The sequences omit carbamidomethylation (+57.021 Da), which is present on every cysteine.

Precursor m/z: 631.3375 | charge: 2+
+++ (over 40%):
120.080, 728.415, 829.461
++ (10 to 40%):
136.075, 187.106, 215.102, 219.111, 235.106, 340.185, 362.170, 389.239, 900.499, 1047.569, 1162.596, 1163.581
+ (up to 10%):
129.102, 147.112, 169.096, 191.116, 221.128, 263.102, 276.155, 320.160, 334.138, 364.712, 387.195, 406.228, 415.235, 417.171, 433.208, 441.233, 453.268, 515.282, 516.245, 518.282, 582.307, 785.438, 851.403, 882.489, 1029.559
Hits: {"VDFATPLEIEK": "99%"}
Chemical formula: C58H92N12O19 | Theoretical neutral mass: 1260.6602 Da | Bond coverage: 9 of 10 | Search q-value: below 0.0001 | Protein: Ubiquitin carboxyl-terminal hydrolase 47 (CELE_T05H10.1, Q22240) | Precursor neutral mass: 1260.660 Da | Order not shown by the fragments: P6-L7
Explained peaks:
* 147.112 = y1
* 276.155 = y2
* 389.239 = y3
* 518.282 = y4
* 728.415 = y6
* 364.712 = y6 2+
* 829.461 = y7
* 415.235 = y7 2+
* 900.499 = y8
* 1047.569 = y9
* 1162.596 = y10
* 215.102 = b2
* 362.170 = b3
* 433.208 = b4
* 129.102 = y1-H2O
* 406.228 = y7-H2O 2+
* 882.489 = y8-H2O
* 1029.559 = y9-H2O
* 515.282 = y9-H2O 2+
* 516.245 = b5-H2O
* 187.106 = a2
* 191.116 = internal FA-CO
* 219.111 = internal FA
* 235.106 = internal DF-CO
* 263.102 = internal DF
* 320.160 = internal FAT
* 334.138 = internal DFA
* 340.185 = internal PLE
* 441.233 = internal TPLE
* 453.268 = internal PLEI
* 120.080 = immonium F

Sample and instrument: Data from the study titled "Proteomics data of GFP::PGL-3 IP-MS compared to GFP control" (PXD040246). Material from Caenorhabditis elegans was analysed. Conditions of this sample: material: embryos; treatment: heat stress (26 °C); extract: GFP-Trap immunoprecipitation. Proteins were cut into peptides with trypsin. Instrument = Orbitrap Exploris 480; fragmentation = HCD.